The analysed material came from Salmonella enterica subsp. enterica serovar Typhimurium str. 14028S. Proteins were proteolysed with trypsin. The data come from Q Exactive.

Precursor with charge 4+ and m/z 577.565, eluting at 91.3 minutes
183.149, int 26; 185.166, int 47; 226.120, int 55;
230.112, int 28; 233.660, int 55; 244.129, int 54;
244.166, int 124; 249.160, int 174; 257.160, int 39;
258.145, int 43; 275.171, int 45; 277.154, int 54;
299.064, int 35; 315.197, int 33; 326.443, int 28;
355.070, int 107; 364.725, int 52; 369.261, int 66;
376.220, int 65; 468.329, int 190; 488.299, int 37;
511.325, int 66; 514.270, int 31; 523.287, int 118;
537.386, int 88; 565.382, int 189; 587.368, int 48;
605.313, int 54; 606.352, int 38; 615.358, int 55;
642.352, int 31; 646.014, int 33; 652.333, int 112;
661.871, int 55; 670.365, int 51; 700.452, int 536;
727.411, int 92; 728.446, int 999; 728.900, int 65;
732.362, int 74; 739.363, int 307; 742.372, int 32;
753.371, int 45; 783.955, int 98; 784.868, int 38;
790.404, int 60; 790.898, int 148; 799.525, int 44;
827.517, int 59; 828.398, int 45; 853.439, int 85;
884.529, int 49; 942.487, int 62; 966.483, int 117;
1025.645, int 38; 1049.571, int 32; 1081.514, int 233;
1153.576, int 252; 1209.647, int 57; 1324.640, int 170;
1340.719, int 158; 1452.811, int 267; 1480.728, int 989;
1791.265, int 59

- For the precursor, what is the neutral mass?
  That works out to 2306.231 Da: (m/z − 1.00728) × 4.

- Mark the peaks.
  728.45 is b(6), 1480.73 is y(13), 700.45 is a(6), 739.36 is y(6), 1081.51 is y(9), 468.33 is b(4), 565.38 is b(5), 1324.64 is y(11), 523.29 is y(4), 966.48 is y(8), 652.33 is y(5), 537.39 is a(5), 732.36 is y(13)-NH3++, 369.26 is b(3), 376.22 is y(3), 790.40 is y(14)++, 827.52 is b(7), 605.31 is y(10)++, 244.13 is int(DK), 364.73 is b(6)++, 884.53 is b(8), 185.17 is a(2), 275.17 is y(2), 799.53 is a(7), 258.15 is y(2)-NH3, 257.16 is y(2)-H2O, 230.11 is int(TQ)

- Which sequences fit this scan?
  IVRVPYVGVDKDNLSEFTQK
Match confidence: 99%

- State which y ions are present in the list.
  y2, y3, y4, y5, y6, y8, y9, y10, y11, y13 and y14.